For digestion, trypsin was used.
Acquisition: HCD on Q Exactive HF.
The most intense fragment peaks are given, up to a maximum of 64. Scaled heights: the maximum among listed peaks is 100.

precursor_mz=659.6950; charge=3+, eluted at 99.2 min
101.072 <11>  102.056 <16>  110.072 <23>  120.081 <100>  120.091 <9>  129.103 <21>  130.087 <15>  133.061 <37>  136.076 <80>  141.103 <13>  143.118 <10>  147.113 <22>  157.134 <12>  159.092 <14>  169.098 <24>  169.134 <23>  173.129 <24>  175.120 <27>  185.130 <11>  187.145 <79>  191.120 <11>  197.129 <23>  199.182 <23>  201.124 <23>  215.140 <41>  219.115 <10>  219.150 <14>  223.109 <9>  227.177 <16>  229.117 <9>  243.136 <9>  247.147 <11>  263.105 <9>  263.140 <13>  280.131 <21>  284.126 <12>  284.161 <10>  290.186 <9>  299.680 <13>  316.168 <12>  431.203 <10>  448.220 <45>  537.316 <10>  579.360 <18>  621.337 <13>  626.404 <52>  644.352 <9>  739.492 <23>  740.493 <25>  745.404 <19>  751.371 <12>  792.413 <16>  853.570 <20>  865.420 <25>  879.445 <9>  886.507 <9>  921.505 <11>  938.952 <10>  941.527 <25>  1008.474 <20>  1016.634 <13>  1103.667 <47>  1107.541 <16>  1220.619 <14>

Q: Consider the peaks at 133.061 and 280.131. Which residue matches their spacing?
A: The two peaks differ by 147.070; this matches phenylalanine (F), residue mass 147.068.

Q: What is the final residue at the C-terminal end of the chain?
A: Asparagine (N)

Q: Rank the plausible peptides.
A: HIADLAGNSEVILPVPAFN
Assignment confidence: probable, 90%
Alternatives: n/a

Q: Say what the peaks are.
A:
mz,ion
102.06,immonium E
110.07,immonium H
120.08,immonium F
133.06,y1
219.12,b4(2+)
263.11,y2-17
280.13,y2
316.17,internal-PAF
448.22,y4
621.34,b6
644.35,y6
792.41,b8
879.45,b9
1008.47,b10
1107.54,b11
1220.62,b12

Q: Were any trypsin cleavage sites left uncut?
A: No.